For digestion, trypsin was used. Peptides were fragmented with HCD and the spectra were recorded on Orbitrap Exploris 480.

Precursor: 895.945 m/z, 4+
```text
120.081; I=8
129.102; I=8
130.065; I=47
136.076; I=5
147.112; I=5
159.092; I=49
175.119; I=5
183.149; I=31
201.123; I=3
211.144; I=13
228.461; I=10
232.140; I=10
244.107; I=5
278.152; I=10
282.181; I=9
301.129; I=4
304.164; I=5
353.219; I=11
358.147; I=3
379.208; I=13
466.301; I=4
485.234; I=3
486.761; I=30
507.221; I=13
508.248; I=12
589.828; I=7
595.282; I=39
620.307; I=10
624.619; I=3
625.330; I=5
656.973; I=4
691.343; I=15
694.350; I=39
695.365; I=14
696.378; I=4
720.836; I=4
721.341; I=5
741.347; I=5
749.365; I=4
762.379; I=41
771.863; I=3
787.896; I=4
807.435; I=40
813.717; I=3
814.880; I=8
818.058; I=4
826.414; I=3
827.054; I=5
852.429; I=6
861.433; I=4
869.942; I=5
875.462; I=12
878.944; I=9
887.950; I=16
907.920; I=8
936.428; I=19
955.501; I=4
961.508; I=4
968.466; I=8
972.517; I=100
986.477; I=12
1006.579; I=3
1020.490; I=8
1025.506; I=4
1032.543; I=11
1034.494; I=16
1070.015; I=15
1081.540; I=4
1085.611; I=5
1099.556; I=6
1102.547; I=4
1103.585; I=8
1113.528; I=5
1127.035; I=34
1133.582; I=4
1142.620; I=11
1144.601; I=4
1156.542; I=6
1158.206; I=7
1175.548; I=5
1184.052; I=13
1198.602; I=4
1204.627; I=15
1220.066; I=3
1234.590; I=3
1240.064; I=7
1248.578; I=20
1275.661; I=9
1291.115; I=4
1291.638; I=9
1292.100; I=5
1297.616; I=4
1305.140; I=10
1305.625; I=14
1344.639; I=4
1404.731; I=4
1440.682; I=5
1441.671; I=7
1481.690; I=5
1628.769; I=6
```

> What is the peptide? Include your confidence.
1. SKDFRDYLMSTHFWGPVANWGLPIAAINDMK 99%

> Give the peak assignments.
120.081: imm F
129.102: y1-18
136.076: imm Y
147.112: y1
159.092: imm W
183.149: internal LP-28
211.144: internal LP
244.107: internal WG
278.152: y2
282.181: internal PIA
301.129: internal NW
353.219: internal PIAA
466.301: internal PIAAI
486.761: y9^2+
507.221: y4
620.307: y5
624.619: b15^3+
656.973: b16^3+
691.343: y6
741.347: b12^2+
749.365: b6
762.379: y7
813.717: b20^3+
814.880: b13^2+
875.462: y8
907.920: b14^2+
936.428: b15^2+
955.501: y9-17
972.517: y9
1025.506: b8
1034.494: b17^2+
1070.015: b18^2+
1085.611: y10
1127.035: b19^2+
1142.620: y11
1156.542: b9
1220.066: b20^2+
1240.064: b21-17^2+
1248.578: b21^2+
1305.140: b22^2+
1344.639: b11
1481.690: b12
1628.769: b13